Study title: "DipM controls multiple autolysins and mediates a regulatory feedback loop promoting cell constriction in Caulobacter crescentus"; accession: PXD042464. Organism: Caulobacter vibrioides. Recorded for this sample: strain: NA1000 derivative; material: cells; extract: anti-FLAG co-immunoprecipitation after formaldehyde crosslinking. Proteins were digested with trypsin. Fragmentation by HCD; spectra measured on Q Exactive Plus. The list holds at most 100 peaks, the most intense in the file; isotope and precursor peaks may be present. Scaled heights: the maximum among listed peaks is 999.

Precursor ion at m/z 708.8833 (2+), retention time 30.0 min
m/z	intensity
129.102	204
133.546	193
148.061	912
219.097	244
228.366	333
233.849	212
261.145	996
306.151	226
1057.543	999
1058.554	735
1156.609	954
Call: KPVITTTDSGGVLE
Confidence: 60%
Marked peaks:
- b11+, 1057.54
- y2+, 261.15
- b12+, 1156.61
- y1+, 148.06
- b11+ isotope, 1058.55